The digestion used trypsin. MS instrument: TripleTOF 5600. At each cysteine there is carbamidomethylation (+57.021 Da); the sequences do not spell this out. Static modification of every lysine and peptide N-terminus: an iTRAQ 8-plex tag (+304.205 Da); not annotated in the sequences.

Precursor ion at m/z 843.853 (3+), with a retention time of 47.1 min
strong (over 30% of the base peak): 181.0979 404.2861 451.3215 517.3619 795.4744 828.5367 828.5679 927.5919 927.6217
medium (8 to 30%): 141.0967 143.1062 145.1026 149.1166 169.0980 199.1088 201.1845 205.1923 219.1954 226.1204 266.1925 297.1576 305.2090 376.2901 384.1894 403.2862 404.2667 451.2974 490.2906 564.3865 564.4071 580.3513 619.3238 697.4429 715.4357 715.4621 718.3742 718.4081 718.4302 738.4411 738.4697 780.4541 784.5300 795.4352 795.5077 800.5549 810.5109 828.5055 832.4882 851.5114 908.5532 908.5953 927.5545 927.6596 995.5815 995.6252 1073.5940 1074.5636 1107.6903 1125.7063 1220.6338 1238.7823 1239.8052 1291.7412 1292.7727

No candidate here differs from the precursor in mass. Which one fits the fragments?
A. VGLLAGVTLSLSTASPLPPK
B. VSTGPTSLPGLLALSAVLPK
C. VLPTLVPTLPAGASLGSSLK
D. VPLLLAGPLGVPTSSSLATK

C fits best. Matched b and y ion counts: 2 for A, 2 for B, 13 for C and 2 for D.

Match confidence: 0.99
Ions assigned: 451.3215: y1 | 564.4071: y2 | 738.4697: y4 | 795.4744: y5 | 1291.7412: y11 | 851.5114: y15(2+) | 404.2861: b1 | 517.3619: b2 | 715.4621: b4 | 828.5367: b5 | 927.6217: b6 | 1125.7063: b8 | 1238.7823: b9 | 697.4429: b4-18 | 1107.6903: b8-18 | 376.2901: a1 | 800.5549: a5 | 305.2090: intact tag